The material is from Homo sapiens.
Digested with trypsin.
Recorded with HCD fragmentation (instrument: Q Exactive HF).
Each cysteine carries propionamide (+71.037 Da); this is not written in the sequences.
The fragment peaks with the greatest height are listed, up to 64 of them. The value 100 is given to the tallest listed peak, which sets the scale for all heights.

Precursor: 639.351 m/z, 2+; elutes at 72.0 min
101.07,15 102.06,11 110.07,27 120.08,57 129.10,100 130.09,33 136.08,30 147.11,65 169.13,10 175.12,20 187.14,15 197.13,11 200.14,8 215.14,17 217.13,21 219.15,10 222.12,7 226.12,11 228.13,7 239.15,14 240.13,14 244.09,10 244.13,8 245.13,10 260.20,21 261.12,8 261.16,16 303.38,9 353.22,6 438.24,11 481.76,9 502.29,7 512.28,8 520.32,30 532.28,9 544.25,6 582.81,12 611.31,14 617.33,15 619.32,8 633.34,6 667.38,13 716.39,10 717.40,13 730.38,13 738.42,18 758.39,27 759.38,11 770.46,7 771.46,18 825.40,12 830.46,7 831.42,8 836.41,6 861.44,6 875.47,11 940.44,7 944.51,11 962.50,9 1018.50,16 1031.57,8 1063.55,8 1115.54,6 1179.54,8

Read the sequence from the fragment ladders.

Precursor at m/z 639.351 and 2+, hence neutral mass 1276.687 Da.

y series, reading in from the C-terminus, initial value water plus a proton (19.018):
y1 147.11: +128.09 = K
y2 260.20: +113.09 = L/I
y4 520.32: +260.12 = possibly L/I + M(+15.99), or P + Y
y5 667.38: +147.06 = F
y6 738.42: +71.04 = A
y7 875.47: +137.05 = H
y8 962.50: +87.03 = S
y9 1063.55: +101.05 = T
The last y ion falls 214.14 short of MH+, which corresponds to possibly L/I + T

b ions in order from the N-terminus, measured from a proton (1.007):
b2 215.14: +214.13 = possibly L/I + T
b 611.31: +396.17 = an unresolved gap
b 758.39: +147.08 = F
b 1018.50: +260.11 = possibly L/I + M(+15.99), or P + Y
MH+ - H2O - last b ion: 241.18 = possibly K + L/I

Together the steps give (214.13 Da)TSHAF(260.11 Da)LK, with each open stretch written as its mass. Mass does not tell L from I, so L stands for either.

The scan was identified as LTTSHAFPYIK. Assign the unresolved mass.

LT accounts for the 214.13 gap (calc. 214.132).
PY accounts for the 260.11 gap (calc. 260.116).
Calculated mass 1276.682 Da; observed 1276.687 Da.

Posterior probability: 99%
What each peak is:
y1-H2O: 129.10
y1: 147.11
Imm-F: 120.08
y1-NH3: 130.09
Imm-Y: 136.08
y4: 520.32
b7: 758.39
Imm-H: 110.07
y2: 260.20
y6: 738.42
b2: 215.14
b9: 1018.50
a2: 187.14
b6: 611.31
y5: 667.38
y10(2+): 582.81
b2-H2O: 197.13
y7: 875.47
y7(2+): 438.24
y9(2+): 532.28
y8: 962.50
y8(2+): 481.76
y9: 1063.55
int(PY): 261.12